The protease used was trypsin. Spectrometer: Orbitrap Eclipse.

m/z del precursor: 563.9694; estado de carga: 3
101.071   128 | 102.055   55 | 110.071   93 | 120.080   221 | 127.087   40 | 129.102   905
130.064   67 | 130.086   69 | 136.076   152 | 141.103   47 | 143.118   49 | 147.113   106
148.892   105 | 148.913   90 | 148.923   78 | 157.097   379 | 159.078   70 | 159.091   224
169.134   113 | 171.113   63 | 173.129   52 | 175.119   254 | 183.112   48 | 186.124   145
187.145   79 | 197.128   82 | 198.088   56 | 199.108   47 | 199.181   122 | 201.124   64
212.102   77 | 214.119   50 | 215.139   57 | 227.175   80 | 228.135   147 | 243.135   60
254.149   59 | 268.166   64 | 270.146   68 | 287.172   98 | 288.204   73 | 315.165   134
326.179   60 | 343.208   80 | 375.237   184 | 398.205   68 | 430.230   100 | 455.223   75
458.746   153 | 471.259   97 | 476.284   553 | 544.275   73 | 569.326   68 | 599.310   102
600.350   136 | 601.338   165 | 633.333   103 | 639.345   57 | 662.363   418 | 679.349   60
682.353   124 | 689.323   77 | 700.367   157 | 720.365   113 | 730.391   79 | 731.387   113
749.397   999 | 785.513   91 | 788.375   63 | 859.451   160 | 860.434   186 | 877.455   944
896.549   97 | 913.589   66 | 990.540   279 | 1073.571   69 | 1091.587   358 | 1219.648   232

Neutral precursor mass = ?
The expression (m/z − 1.00728) × 3 evaluates to 1688.886 Da.

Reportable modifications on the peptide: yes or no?
None to report.

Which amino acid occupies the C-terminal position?
Arginine, i.e. R.

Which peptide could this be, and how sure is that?
GVASGVQTLQSWTSLR
How sure: very high

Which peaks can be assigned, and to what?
{"101.071": "Imm-Q", "129.102": "a2", "143.118": "internal VA-28", "157.097": "b2", "159.078": "internal AS", "159.091": "Imm-W", "171.113": "internal VA", "173.129": "internal SL-28", "175.119": "y1", "183.112": "internal SL-18", "187.145": "internal TL-28", "197.128": "internal TL-18", "201.124": "internal SL", "215.139": "internal TL", "228.135": "b3", "287.172": "a4", "288.204": "y2", "315.165": "b4", "375.237": "y3", "430.230": "y7-18^2", "471.259": "b6", "476.284": "y4", "599.310": "b7", "662.363": "y5", "682.353": "b8-18", "700.367": "b8", "731.387": "y6-18", "749.397": "y6", "859.451": "y7-18", "860.434": "y7-17", "877.455": "y7", "990.540": "y8", "1073.571": "y9-18", "1091.587": "y9", "1219.648": "y10"}